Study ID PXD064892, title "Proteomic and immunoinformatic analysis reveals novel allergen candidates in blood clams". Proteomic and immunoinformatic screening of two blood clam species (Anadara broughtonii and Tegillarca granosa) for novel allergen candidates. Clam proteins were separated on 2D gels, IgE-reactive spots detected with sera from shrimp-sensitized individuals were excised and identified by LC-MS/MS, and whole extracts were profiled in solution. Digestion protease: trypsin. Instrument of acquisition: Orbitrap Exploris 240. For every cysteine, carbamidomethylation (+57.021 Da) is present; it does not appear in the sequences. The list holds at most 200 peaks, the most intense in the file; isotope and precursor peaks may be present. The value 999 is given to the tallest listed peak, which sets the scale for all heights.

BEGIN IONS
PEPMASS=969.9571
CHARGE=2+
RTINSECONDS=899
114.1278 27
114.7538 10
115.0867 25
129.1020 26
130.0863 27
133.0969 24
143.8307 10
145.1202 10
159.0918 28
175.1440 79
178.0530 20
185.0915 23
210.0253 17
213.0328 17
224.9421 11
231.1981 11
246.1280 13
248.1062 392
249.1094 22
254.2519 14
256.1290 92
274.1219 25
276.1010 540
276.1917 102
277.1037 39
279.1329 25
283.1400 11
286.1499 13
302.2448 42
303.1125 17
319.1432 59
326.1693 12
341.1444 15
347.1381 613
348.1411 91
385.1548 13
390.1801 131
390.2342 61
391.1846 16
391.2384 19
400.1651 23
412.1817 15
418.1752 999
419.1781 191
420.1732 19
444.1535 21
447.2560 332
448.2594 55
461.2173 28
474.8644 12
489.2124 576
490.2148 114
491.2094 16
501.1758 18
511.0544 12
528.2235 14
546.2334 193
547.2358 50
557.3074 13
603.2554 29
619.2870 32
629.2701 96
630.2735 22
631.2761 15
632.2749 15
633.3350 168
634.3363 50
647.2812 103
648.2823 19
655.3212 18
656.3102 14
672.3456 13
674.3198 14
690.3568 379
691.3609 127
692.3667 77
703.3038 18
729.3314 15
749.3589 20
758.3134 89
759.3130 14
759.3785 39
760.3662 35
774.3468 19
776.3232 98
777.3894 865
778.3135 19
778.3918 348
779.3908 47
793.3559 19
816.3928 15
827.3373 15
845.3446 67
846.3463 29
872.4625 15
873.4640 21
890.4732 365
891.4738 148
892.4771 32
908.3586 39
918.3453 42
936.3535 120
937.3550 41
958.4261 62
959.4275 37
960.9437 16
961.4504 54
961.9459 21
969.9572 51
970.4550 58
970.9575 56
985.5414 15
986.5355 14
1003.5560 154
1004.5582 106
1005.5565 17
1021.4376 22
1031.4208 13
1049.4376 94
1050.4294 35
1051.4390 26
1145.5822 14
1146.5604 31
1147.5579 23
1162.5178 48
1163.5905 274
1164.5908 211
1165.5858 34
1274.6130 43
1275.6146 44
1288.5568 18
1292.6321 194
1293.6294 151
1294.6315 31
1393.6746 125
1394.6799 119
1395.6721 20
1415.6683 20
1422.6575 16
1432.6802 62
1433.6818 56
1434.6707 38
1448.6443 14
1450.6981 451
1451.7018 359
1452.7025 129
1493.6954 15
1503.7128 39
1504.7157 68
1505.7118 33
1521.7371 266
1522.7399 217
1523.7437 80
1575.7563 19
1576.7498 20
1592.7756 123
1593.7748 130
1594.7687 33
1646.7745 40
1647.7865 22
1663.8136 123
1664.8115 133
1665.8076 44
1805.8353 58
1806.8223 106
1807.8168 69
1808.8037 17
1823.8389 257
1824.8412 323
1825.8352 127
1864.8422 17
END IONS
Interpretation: [Dimethyl]-SCAAAGTECLISGWGNTK[Dimethyl]
Certainty: highly likely, 90%
PTMs: dimethylation on the N-terminus and dimethylation on K18 | Molecular formula: C81H131N23O28S2 | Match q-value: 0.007 | Observed mass: 1937.900 Da
Assigned peaks: 159.0918 immonium W, 175.1440 y1, 246.1280 int(CL-28), 248.1062 a2, 249.1094 a2 isotope, 274.1219 int(CL), 276.1010 b2, 276.1917 y2, 277.1037 b2 isotope, 303.1125 int(CAA), 319.1432 a3, 347.1381 b3, 348.1411 b3 isotope, 390.1801 a4, 390.2342 y3, 391.1846 a4 isotope, 391.2384 y3 isotope, 400.1651 b4-18, 418.1752 b4, 419.1781 b4 isotope, 447.2560 y4, 448.2594 y4 isotope, 461.2173 a5, 489.2124 b5, 490.2148 b5 isotope, 528.2235 b6-18, 546.2334 b6, 547.2358 b6 isotope, 619.2870 a7, 629.2701 b7-18, 630.2735 b7-18 isotope, 631.2761 b7-18 2nd isotope, 633.3350 y5, 634.3363 y5 isotope, 647.2812 b7, 648.2823 b7 isotope, 672.3456 y6-18, 690.3568 y6, 691.3609 y6 isotope, 692.3667 y6 2nd isotope, 758.3134 b8-18, 759.3130 b8-18 isotope, 759.3785 y7-18, 760.3662 y7-17, 776.3232 b8, 777.3894 y7, 778.3918 y7 isotope, 779.3908 y7 2nd isotope, 872.4625 y8-18, 890.4732 y8, 891.4738 y8 isotope, 892.4771 y8 2nd isotope, 908.3586 a9, 918.3453 b9-18, 936.3535 b9, 937.3550 b9 isotope, 960.9437 p-18^2, 961.4504 p-17^2, 961.9459 p-17^2 isotope, 969.9572 p^2, 970.4550 p^2 isotope, 970.9575 p^2 2nd isotope, 985.5414 y9-18, 1003.5560 y9, 1004.5582 y9 isotope, 1005.5565 y9 2nd isotope, 1021.4376 a10, 1031.4208 b10-18, 1049.4376 b10, 1145.5822 y10-18, 1146.5604 y10-17, 1147.5579 y10-17 isotope, 1162.5178 b11, 1163.5905 y10, 1164.5908 y10 isotope, 1165.5858 y10 2nd isotope, 1274.6130 y11-18, 1275.6146 y11-18 isotope, 1288.5568 b13-18, 1292.6321 y11, 1293.6294 y11 isotope, 1294.6315 y11 2nd isotope, 1393.6746 y12, 1394.6799 y12 isotope, 1395.6721 y12 2nd isotope, 1432.6802 y13-18, 1433.6818 y13-18 isotope, 1450.6981 y13, 1451.7018 y13 isotope, 1452.7025 y13 2nd isotope, 1503.7128 y14-18, 1504.7157 y14-17, 1505.7118 y14-17 isotope, 1521.7371 y14, 1522.7399 y14 isotope, 1523.7437 y14 2nd isotope, 1575.7563 y15-17, 1576.7498 y15-17 isotope, 1592.7756 y15, 1593.7748 y15 isotope, 1594.7687 y15 2nd isotope, 1646.7745 y16-17, 1647.7865 y16-17 isotope, 1663.8136 y16, 1664.8115 y16 isotope, 1665.8076 y16 2nd isotope, 1805.8353 y17-18, 1806.8223 y17-17, 1807.8168 y17-17 isotope, 1823.8389 y17, 1824.8412 y17 isotope, 1825.8352 y17 2nd isotope